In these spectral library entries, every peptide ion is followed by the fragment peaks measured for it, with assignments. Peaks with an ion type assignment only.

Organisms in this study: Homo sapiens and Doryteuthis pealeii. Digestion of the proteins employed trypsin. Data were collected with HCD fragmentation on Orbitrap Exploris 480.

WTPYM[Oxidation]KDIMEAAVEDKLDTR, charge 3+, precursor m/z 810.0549
ion 171.113: 7 <internal-AV> | ion 175.118: 20 <y1> | ion 199.107: 7 <internal-TP> | ion 233.127: 10 <internal-PY-CO> | ion 244.128: 6 <y4-NH3++> | ion 260.139: 16 <a2>
ion 261.122: 6 <internal-PY> | ion 276.166: 100 <y2> | ion 288.133: 12 <b2> | ion 316.688: 6 <y5++> | ion 391.193: 6 <y3> | ion 408.158: 8 <internal-PYM[Oxidation]>
ion 504.276: 7 <y4> | ion 523.776: 6 <y9++> | ion 632.371: 15 <y5> | ion 651.279: 7 <internal-PYM[Oxidation]KD> | ion 714.344: 31 <y18+++> | ion 747.398: 15 <y6>
ion 803.388: 7 <y14++> | ion 867.434: 10 <y15++> | ion 876.439: 36 <y7> | ion 908.955: 8 <y16-CH4SO++> | ion 940.955: 6 <y16++> | ion 941.457: 8 <y16++ isotope>
ion 975.507: 25 <y8> | ion 1039.010: 16 <y18-CH4SO++> | ion 1046.545: 17 <y9> | ion 1071.011: 23 <y18++> | ion 1117.587: 13 <y10> | ion 1246.618: 10 <y11>
ion 1377.665: 9 <y12> | ion 1490.750: 6 <y13> | ion 1605.776: 7 <y14>
Match probability: 99%

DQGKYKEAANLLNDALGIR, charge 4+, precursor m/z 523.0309
ion 158.092: 12 <y1-NH3> | ion 171.112: 7 <internal-LG> | ion 175.118: 38 <y1> | ion 186.087: 6 <internal-QG> | ion 186.123: 7 <internal-GK> | ion 200.139: 9 <internal-NL-CO>
ion 202.082: 4 <internal-ND-CO> | ion 216.098: 3 <a2> | ion 226.082: 6 <b2-H2O> | ion 227.066: 12 <b2-NH3> | ion 228.133: 7 <internal-NL> | ion 229.657: 6 <y4++>
ion 230.077: 9 <internal-ND> | ion 244.092: 35 <b2> | ion 271.175: 6 <y2-NH3> | ion 288.202: 6 <y2> | ion 301.114: 10 <b3> | ion 328.197: 9 <y3-NH3>
ion 345.224: 100 <y3> | ion 429.209: 5 <b4> | ion 441.280: 5 <y4-NH3> | ion 458.307: 84 <y4> | ion 496.248: 4 <b9++> | ion 529.344: 36 <y5>
ion 544.754: 10 <b10-NH3++> | ion 553.265: 14 <b10++> | ion 609.808: 20 <b11++> | ion 644.372: 22 <y6> | ion 723.370: 4 <b13++> | ion 740.402: 4 <y7-H2O>
ion 741.390: 6 <y7-NH3> | ion 758.413: 48 <y7> | ion 780.883: 6 <b14++> | ion 920.441: 4 <b8> | ion 991.484: 6 <b9> | ion 1105.524: 4 <b10>
Match probability: 99%

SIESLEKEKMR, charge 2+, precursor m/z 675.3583
ion 173.128: 100 <a2> | ion 175.118: 15 <y1> | ion 199.071: 4 <internal-ES-H2O> | ion 201.123: 37 <b2> | ion 215.139: 1 <internal-IE-CO> | ion 217.081: 4 <internal-ES>
ion 240.133: 4 <internal-EK-H2O> | ion 243.133: 3 <internal-IE> | ion 258.144: 1 <internal-EK> | ion 306.159: 4 <y2> | ion 312.154: 5 <b3-H2O> | ion 330.165: 11 <b3>
ion 399.186: 8 <b4-H2O> | ion 410.720: 3 <y6++> | ion 417.197: 6 <b4> | ion 434.253: 11 <y3> | ion 459.209: 1 <internal-ESLE> | ion 467.262: 5 <y7++>
ion 501.772: 1 <y8-H2O++> | ion 510.778: 22 <y8++> | ion 512.270: 3 <b5-H2O> | ion 563.296: 14 <y4> | ion 566.294: 16 <y9-H2O++> | ion 575.299: 28 <y9++>
ion 631.840: 6 <y10++> | ion 666.351: 8 <parent-H2O++> | ion 691.390: 26 <y5> | ion 802.423: 3 <y6-H2O> | ion 803.410: 2 <y6-NH3> | ion 820.432: 34 <y6>
ion 916.465: 3 <b8> | ion 933.515: 18 <y7> | ion 1002.539: 2 <y8-H2O> | ion 1003.528: 3 <y8-NH3> | ion 1020.548: 38 <y8> | ion 1044.551: 1 <b9>
ion 1131.579: 8 <y9-H2O> | ion 1149.590: 53 <y9> | ion 1175.594: 2 <b10>
Match probability: 99%

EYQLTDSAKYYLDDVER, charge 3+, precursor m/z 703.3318
ion 158.091: 13 <y1-NH3> | ion 159.076: 29 <internal-SA> | ion 175.118: 100 <y1> | ion 187.143: 17 <internal-LT-CO> | ion 197.127: 27 <internal-LT-H2O> | ion 200.139: 18 <internal-AK>
ion 201.122: 45 <internal-LD-CO> | ion 215.138: 19 <internal-LT> | ion 217.081: 18 <internal-TD> | ion 229.117: 16 <internal-LD> | ion 265.117: 66 <a2> | ion 275.101: 36 <b2-H2O>
ion 292.128: 17 <internal-YQ> | ion 330.128: 13 <internal-DDV> | ion 403.159: 59 <b3-H2O> | ion 403.228: 35 <y3> | ion 518.255: 36 <y4> | ion 600.794: 12 <y9++>
ion 633.280: 40 <y5> | ion 737.344: 13 <y12++> | ion 746.364: 51 <y6> | ion 787.866: 26 <y13++> | ion 844.403: 23 <y14++> | ion 899.925: 17 <y15-NH3++>
ion 909.425: 70 <y7> | ion 1072.488: 85 <y8> | ion 1200.580: 28 <y9>
Match probability: 99%

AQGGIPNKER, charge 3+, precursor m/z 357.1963
ion 112.087: 3 <Imm-R-NH3> | ion 158.092: 5 <y1-NH3> | ion 175.119: 32 <y1> | ion 183.076: 15 <b2-NH3> | ion 200.102: 10 <b2> | ion 212.102: 6 <internal-PN>
ion 228.134: 2 <internal-GGI> | ion 243.109: 3 <internal-QGG> | ion 304.161: 6 <y2> | ion 313.666: 10 <y5-NH3++> | ion 322.179: 63 <y5++> | ion 340.195: 2 <internal-PNK>
ion 415.229: 2 <y3-NH3> | ion 432.256: 13 <y3> | ion 435.742: 8 <y8++> | ion 469.238: 2 <internal-PNKE> | ion 490.765: 3 <y9-H2O++> | ion 491.258: 7 <y9-NH3++>
ion 529.271: 5 <y4-NH3> | ion 546.297: 21 <y4> | ion 626.324: 9 <y5-NH3> | ion 643.351: 100 <y5>
Match probability: 99%

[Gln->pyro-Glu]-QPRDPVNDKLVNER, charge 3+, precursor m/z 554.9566
ion 158.092: 6 <y1-NH3> | ion 169.133: 23 <internal-PV-CO> | ion 175.118: 41 <y1> | ion 197.128: 7 <internal-PV> | ion 209.092: 6 <b2> | ion 244.128: 13 <internal-DK>
ion 304.161: 4 <y2> | ion 338.674: 4 <b6++> | ion 365.193: 4 <b3> | ion 379.729: 11 <y6++> | ion 401.177: 5 <y3-NH3> | ion 418.203: 22 <y3>
ion 426.198: 4 <internal-DPVN> | ion 437.243: 8 <y7++> | ion 463.193: 4 <b4-NH3> | ion 480.219: 75 <b4> | ion 485.750: 4 <y8-NH3++> | ion 494.261: 9 <y8++>
ion 517.272: 77 <y4> | ion 543.799: 4 <y9++> | ion 548.953: 6 <parent-H2O+++> | ion 549.282: 11 <parent-NH3+++> | ion 564.791: 12 <b10-H2O++> | ion 573.798: 17 <b10++>
ion 577.271: 35 <b5> | ion 592.325: 22 <y10++> | ion 630.355: 100 <y5> | ion 648.344: 27 <a6> | ion 676.339: 49 <b6> | ion 758.451: 21 <y6>
ion 790.381: 28 <b7> | ion 873.474: 16 <y7> | ion 888.385: 7 <b8-NH3> | ion 905.408: 45 <b8> | ion 970.494: 7 <y8-NH3> | ion 987.519: 27 <y8>
ion 1016.478: 4 <b9-NH3> | ion 1033.508: 11 <b9>
Match probability: 99%